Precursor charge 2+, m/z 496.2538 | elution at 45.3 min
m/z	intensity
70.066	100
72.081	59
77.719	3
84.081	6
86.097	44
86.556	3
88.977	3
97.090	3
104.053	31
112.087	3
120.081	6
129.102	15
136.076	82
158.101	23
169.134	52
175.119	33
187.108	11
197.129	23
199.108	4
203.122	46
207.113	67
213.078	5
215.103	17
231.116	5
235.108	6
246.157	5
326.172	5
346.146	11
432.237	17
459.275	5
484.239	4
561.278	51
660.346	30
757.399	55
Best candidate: AYPVEWAR
Posterior probability: 0.99
Mods: none; Molecular formula: C47H66N12O12; Calculated monoisotopic mass: 990.4923 Da; Mass error: +0.7 ppm; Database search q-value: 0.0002; Precursor neutral mass: 990.493 Da; Order not shown by the fragments: A1-Y2
Peak assignments:
70.066	100	imm(P)
72.081	59	imm(V)
77.719	3	?
84.081	6	?
86.097	44	?
86.556	3	?
88.977	3	?
97.090	3	?
104.053	31	?
112.087	3	imm(R-NH3)
120.081	6	?
129.102	15	?
136.076	82	imm(Y)
158.101	23	?
169.134	52	internal PV-CO
175.119	33	y(1)
187.108	11	?
197.129	23	internal PV
199.108	4	?
203.122	46	?
207.113	67	a(2)
213.078	5	?
215.103	17	?
231.116	5	?
235.108	6	b(2)
246.157	5	y(2)
326.172	5	internal PVE
346.146	11	?
432.237	17	y(3)
459.275	5	?
484.239	4	?
561.278	51	y(4)
660.346	30	y(5)
757.399	55	y(6)

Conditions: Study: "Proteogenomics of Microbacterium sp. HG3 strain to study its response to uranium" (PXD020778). The sample comes from Microbacterium sp. Conditions of this sample: strain: HG3. The digest was prepared with trypsin. The mass spectrometer used for acquisition was Q Exactive HF.